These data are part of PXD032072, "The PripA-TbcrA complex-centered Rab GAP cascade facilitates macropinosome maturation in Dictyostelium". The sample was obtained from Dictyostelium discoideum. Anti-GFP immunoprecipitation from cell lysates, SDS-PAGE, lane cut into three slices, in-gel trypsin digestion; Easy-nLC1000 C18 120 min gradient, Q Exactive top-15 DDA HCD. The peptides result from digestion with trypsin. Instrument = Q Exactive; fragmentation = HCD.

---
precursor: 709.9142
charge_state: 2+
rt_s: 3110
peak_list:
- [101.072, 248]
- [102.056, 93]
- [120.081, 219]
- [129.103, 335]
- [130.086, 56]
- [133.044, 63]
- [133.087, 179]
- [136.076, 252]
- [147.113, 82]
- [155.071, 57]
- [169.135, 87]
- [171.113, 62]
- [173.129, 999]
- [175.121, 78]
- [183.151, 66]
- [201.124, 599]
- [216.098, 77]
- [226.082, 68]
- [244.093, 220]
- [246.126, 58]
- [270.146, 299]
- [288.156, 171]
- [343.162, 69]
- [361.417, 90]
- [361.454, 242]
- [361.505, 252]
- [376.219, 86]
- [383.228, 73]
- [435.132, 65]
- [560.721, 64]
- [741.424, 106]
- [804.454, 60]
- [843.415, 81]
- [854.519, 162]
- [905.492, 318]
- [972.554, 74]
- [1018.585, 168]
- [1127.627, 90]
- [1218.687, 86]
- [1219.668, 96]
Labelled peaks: [(147.113, "y1 +K"), (376.219, "y4 +AAS"), (804.454, "y8"), (905.492, "y9 +T"), (1018.585, "y10 +I"), (1218.687, "y12 +SL"), (201.124, "b2 +TV"), (288.156, "b3 +S"), (129.103, "y1-H2O"), (130.086, "y1-NH3"), (270.146, "b3-H2O"), (383.228, "b4-H2O"), (173.129, "a2"), (171.113, "internal VA"), (102.056, "immonium E")]
Sequence: TVSLITSEIVAASK
Confidence: very strong
Bond coverage: 7 of 13; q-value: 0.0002; Taxon: Dictyostelium discoideum